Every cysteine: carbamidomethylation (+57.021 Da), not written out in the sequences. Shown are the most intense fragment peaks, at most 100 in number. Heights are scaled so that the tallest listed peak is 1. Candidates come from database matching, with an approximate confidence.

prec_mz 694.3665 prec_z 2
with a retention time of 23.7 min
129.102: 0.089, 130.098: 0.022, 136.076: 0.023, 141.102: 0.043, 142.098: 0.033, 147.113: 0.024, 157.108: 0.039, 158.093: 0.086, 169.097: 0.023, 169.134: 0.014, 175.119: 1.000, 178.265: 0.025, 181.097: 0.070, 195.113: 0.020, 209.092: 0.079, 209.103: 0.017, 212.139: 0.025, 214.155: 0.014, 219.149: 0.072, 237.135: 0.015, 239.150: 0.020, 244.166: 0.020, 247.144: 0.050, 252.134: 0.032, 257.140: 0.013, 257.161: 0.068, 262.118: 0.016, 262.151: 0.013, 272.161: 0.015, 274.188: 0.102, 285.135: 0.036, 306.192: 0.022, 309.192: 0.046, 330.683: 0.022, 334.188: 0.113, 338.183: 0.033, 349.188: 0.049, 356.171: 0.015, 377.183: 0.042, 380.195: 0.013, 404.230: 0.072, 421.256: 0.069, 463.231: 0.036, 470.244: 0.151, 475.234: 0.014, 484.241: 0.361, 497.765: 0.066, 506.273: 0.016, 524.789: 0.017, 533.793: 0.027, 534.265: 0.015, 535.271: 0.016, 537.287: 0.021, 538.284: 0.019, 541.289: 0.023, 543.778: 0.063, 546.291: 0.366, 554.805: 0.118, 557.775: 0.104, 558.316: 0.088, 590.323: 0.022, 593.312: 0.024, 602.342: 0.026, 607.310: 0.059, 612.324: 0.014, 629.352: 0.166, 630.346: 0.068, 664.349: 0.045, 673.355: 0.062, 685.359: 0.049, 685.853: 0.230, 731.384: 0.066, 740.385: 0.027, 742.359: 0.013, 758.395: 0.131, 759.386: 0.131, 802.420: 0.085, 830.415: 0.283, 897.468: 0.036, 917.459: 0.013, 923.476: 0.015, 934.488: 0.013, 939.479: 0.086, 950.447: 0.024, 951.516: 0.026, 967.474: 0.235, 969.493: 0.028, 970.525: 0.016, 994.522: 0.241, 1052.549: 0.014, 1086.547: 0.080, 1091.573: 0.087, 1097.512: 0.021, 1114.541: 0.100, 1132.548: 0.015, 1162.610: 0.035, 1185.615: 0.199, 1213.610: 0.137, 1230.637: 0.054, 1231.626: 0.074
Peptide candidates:
  (-17.03)-QPAPPREAHFVR [99%]
Molecular formula: C63H94N20O16 | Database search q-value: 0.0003 | Protein's organism: Homo sapiens | Measured neutral mass: 1386.718 Da
Assignments:
175.119 → y1
274.188 → y2
421.256 → y3
558.316 → y4
629.352 → y5
758.395 → y6
506.273 → y8++
554.805 → y9++
590.323 → y10++
209.092 → b2
377.183 → b4
759.386 → b7
380.195 → b7++
830.415 → b8
967.474 → b9
484.241 → b9++
1114.541 → b10
557.775 → b10++
1213.610 → b11
607.310 → b11++
157.108 → y1-H2O
158.093 → y1-NH3
257.161 → y2-NH3
404.230 → y3-NH3
541.289 → y4-NH3
740.385 → y6-H2O
897.468 → y7-NH3
994.522 → y8-NH3
497.765 → y8-NH3++
1091.573 → y9-NH3
546.291 → y9-NH3++
1162.610 → y10-NH3
262.118 → b3-H2O
612.324 → b6-H2O
742.359 → b7-NH3
950.447 → b9-NH3
475.234 → b9-H2O++
1097.512 → b10-NH3
181.097 → a2
252.134 → a3
349.188 → a4
731.384 → a7
802.420 → a8
939.479 → a9
1086.547 → a10
1185.615 → a11
685.359 → precursor-H2O++
685.853 → precursor-NH3++
141.102 → internal PA-CO
169.097 → internal PA
195.113 → internal PP
209.103 → internal AH
219.149 → internal FV-CO
247.144 → internal FV
257.140 → internal HF-CO
285.135 → internal HF
356.171 → internal AHF

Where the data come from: Derived from Homo sapiens. Sample conditions: strain: HEK293T expressing RUNX1-Clu-Myc; genotype: overexpression of RUNX1-Clu-Myc; treatment: MG132 then Lanatoside C; dose: MG132 5 µM; time: MG132 1 h, then Lanatoside C 6 h. The digesting enzyme was trypsin. Instrument: Orbitrap Fusion Lumos; fragmentation: HCD.